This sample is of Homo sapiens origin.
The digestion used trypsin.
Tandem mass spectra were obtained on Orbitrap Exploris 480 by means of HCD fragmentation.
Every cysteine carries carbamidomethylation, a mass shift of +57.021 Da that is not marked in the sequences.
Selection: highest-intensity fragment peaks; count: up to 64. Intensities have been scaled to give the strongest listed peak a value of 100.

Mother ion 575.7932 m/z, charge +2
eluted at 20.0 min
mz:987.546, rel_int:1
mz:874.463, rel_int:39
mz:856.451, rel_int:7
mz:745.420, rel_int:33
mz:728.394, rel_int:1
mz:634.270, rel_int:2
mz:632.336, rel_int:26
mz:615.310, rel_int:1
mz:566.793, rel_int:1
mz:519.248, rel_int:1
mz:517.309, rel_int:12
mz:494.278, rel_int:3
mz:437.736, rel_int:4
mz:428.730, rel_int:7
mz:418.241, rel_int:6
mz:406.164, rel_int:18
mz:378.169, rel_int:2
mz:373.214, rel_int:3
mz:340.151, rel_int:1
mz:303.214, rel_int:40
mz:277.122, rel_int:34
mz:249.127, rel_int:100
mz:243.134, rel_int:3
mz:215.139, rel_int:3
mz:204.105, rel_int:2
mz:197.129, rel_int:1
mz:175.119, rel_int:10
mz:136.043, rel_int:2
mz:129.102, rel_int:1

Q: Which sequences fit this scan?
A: M[+31.9898]LELDVDKR 90%

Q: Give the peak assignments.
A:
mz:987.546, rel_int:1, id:y8
mz:874.463, rel_int:39, id:y7
mz:856.451, rel_int:7, id:y7-H2O
mz:745.420, rel_int:33, id:y6
mz:728.394, rel_int:1, id:y6-NH3
mz:634.270, rel_int:2, id:b5
mz:632.336, rel_int:26, id:y5
mz:615.310, rel_int:1, id:y5-NH3
mz:566.793, rel_int:1, id:?
mz:519.248, rel_int:1, id:b4
mz:517.309, rel_int:12, id:y4
mz:494.278, rel_int:3, id:y8(2+)
mz:437.736, rel_int:4, id:y7(2+)
mz:428.730, rel_int:7, id:y7-H2O(2+)
mz:418.241, rel_int:6, id:y3
mz:406.164, rel_int:18, id:b3
mz:378.169, rel_int:2, id:a3
mz:373.214, rel_int:3, id:y6(2+)
mz:340.151, rel_int:1, id:?
mz:303.214, rel_int:40, id:y2
mz:277.122, rel_int:34, id:b2
mz:249.127, rel_int:100, id:a2
mz:243.134, rel_int:3, id:LE internal
mz:215.139, rel_int:3, id:LE-CO internal
mz:204.105, rel_int:2, id:?
mz:197.129, rel_int:1, id:?
mz:175.119, rel_int:10, id:y1
mz:136.043, rel_int:2, id:a1
mz:129.102, rel_int:1, id:?

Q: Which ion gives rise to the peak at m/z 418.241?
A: m/z 418.241 = y3; the last 3 residues (DKR), charge 1+.

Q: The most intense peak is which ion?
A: For m/z 249.127, the assignment is a2: the first 2 residues (ML), charge 1+, minus CO.